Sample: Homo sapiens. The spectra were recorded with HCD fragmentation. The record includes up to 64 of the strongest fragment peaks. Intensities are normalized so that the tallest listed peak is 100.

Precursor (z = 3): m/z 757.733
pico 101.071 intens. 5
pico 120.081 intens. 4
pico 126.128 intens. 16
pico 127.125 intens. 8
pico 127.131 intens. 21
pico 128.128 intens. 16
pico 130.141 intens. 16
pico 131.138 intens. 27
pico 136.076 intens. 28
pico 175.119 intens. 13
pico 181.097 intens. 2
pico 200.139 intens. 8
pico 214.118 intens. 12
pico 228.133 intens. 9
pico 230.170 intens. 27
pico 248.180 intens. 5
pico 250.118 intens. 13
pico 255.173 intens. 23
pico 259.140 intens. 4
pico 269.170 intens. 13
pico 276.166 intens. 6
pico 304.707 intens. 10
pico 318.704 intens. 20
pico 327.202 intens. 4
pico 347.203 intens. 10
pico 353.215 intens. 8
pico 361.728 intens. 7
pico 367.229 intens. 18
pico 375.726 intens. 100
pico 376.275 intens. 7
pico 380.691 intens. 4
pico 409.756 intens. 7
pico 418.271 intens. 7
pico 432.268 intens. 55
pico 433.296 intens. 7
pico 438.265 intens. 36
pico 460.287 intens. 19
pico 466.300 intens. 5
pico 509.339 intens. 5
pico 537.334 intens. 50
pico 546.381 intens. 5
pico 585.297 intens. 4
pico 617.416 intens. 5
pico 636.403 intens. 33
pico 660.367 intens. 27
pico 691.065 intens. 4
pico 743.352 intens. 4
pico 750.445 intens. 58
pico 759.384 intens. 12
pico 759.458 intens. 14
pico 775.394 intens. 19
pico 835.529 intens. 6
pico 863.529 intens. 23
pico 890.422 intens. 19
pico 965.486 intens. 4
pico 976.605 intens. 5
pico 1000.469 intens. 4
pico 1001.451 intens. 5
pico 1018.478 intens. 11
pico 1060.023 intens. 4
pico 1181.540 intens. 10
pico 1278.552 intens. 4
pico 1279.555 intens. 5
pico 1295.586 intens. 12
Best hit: LKSAIVHLINYQDDAELATR as its M+1 isotope
Posterior probability: 80%
Could also be: LKSAIVHLIN[Deamidated]YQDDAELATR, 5%
A deamidated peptide is hard to tell from a heavier isotope of the unmodified one.
Species: Homo sapiens
Measured neutral mass: 2270.177 Da (M+1 peak)
Interpreted peaks, taking the likeliest candidate: {"101.071": "imm Q", "136.076": "imm Y", "175.119": "y1", "259.140": "y2-NH3", "276.166": "y2", "347.203": "y3", "460.287": "y4", "660.367": "y6", "775.394": "y7", "890.422": "y8", "1000.469": "y9-H2O", "1001.451": "y9-NH3", "1018.478": "y9", "1181.540": "y10", "1278.552": "y11-NH3", "1279.555": "y11-NH3+i", "1295.586": "y11"}